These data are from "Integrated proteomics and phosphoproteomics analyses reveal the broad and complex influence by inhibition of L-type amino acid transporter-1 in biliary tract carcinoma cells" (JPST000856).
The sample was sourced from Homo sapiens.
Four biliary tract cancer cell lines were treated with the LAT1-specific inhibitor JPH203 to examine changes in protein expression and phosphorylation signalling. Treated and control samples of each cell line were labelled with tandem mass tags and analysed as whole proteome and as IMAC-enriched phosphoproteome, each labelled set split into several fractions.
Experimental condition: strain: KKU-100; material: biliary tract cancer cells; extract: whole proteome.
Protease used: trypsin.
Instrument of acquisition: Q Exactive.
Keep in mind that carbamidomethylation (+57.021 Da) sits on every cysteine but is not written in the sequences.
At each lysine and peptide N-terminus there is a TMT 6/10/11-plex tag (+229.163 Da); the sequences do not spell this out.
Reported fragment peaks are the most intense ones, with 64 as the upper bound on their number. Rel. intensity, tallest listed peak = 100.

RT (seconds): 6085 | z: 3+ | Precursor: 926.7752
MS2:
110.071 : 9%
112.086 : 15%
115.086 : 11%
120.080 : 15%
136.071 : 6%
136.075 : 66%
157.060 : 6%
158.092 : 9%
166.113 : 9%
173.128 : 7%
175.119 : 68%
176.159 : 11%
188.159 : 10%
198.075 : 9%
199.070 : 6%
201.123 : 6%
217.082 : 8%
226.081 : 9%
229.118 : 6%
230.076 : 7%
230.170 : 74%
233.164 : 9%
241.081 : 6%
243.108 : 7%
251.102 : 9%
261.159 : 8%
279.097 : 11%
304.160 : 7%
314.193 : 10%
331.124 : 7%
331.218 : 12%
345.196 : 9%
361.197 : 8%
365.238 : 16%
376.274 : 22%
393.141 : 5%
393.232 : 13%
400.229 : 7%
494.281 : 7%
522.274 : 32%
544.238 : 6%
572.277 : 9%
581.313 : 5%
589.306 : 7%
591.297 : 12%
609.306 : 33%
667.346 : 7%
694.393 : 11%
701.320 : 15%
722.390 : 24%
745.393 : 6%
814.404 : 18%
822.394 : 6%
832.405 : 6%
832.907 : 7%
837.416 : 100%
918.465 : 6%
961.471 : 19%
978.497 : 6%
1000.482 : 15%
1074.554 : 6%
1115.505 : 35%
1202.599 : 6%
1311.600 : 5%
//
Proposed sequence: YESLDYDNSENQLFLEEERR (confidence 99%)
Modifications: only the fixed ones; Mass error: +2.0 ppm; Bonds covered: 12 of 19; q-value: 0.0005; Protein match: H(+)/Cl(-) exchange transporter 7 (CLCN7, P51798); Species: Homo sapiens; Precursor neutral mass: 2777.304 Da
Explained peaks: 175.12 y1 | 331.22 y2 | 166.11 y2(2+) | 589.31 y4 | 978.50 y7 | 667.35 y10(2+) | 832.41 y13(2+) | 393.23 b1 | 522.27 b2 | 609.31 b3 | 722.39 b4 | 837.42 b5 | 1000.48 b6 | 1115.51 b7 | 158.09 y1-NH3 | 314.19 y2-NH3 | 572.28 y4-NH3 | 701.32 y5-NH3 | 814.40 y6-NH3 | 961.47 y7-NH3 | 1074.55 y8-NH3 | 591.30 b3-H2O | 365.24 a1 | 494.28 a2 | 581.31 a3 | 694.39 a4 | 173.13 SL-CO internal | 199.07 ES-H2O internal | 201.12 SL internal | 217.08 ES internal | 229.12 LD internal | 230.08 DN internal | 233.16 LF-CO internal | 243.11 NQ internal | 251.10 DY-CO internal | 261.16 LF internal | 279.10 DY internal | 331.12 NSE internal | 393.14 YDN internal | 544.24 EEER internal | 112.09 R-NH3 immonium | 120.08 F immonium | 136.08 Y immonium | 230.17 whole tag | 832.91 y13(2+) iso1